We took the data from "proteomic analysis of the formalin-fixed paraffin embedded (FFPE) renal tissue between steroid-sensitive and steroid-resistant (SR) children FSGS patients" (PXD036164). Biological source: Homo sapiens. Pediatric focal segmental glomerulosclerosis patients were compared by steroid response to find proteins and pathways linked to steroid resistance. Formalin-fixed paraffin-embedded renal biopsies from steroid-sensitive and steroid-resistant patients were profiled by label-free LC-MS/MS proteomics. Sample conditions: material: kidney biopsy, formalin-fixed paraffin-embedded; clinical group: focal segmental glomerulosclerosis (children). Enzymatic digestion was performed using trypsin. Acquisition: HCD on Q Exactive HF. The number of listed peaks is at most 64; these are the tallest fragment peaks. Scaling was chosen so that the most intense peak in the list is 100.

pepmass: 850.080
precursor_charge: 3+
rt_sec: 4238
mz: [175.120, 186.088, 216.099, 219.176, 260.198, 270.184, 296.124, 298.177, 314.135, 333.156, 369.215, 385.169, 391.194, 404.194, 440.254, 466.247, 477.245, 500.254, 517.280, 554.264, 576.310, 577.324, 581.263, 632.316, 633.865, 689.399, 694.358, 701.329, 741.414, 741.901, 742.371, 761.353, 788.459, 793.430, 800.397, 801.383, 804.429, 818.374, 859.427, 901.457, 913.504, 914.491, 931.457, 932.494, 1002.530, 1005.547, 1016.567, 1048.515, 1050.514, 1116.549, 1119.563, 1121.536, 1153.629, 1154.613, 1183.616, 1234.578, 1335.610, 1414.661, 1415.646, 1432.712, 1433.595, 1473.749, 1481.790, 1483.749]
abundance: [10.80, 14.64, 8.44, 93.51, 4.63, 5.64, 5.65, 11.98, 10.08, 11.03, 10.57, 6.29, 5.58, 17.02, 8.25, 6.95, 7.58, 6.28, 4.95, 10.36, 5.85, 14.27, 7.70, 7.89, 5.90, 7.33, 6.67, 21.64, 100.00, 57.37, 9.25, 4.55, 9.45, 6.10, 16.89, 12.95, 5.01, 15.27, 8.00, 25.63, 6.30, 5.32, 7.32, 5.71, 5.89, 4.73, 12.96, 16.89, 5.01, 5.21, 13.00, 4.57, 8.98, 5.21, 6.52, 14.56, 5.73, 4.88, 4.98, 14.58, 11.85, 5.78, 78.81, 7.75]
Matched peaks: 175.120: y(1), 391.194: y(3), 554.264: y(4), 701.329: y(5), 800.397: y(6), 901.457: y(7), 1048.515: y(8), 1119.563: y(9), 1234.578: y(10), 1335.610: y(11), 186.088: b(2), 333.156: b(3), 404.194: b(4), 517.280: b(5), 632.316: b(6), 761.353: b(7), 818.374: b(8), 931.457: b(9), 1116.549: b(11), 1414.661: y(12)-H2O, 1415.646: y(12)-NH3, 296.124: internal PTD-H2O, 314.135: internal PTD
Call: [+57.0215]-AGFALDEGIANPTDAFTVFYSER
Match confidence: 70%
Alternative assignments: another sequence or form [30%]
Measured neutral mass: 2547.218 Da